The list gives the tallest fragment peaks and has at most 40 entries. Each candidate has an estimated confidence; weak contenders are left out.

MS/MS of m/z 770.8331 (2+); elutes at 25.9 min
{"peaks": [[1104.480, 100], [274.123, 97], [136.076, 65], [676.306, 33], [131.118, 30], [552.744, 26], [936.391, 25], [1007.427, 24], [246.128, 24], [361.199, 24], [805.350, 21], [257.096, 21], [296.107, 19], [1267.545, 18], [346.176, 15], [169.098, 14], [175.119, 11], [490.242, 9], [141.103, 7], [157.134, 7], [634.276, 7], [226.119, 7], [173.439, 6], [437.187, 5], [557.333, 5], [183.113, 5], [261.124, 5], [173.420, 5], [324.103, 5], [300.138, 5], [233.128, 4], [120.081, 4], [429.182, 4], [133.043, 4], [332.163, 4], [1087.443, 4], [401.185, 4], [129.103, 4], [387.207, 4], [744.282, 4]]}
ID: IC[+57.0215]YPAMEGEEWR
Estimated confidence: 99%
Elemental formula: C67H97N17O21S2 | Monoisotopic mass: 1539.6486 Da | Share of listed intensity explained: 82% | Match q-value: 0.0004 | Observed mass: 1539.652 Da
Assigned peaks: 133.04 C(cam) immonium, 136.08 Y immonium, 141.10 PA-CO internal, 169.10 PA internal, 175.12 y1, 233.13 YP-CO internal, 246.13 a2, 261.12 YP internal, 274.12 b2, 296.11 C[+57.0215]Y-CO internal, 300.14 PAM internal, 324.10 C[+57.0215]Y internal, 332.16 YPA internal, 361.20 y2, 429.18 PAME internal, 437.19 b3, 490.24 y3, 552.74 y9²⁺, 634.28 y10²⁺, 676.31 y5, 805.35 y6, 936.39 y7, 1007.43 y8, 1104.48 y9, 1267.55 y10

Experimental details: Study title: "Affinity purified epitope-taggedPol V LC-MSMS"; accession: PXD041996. The biological material was derived from Arabidopsis thaliana. Experimental condition: strain: T87 cell line; material: cultured cells; genotype: stably expressing 3xFLAG-10xHis-NRPE1 and GFP; extract: anti-FLAG affinity purified Pol V complex; medium: JPL3 medium. Digestion of the proteins employed trypsin. The spectra come from Q Exactive, and fragmentation was by HCD.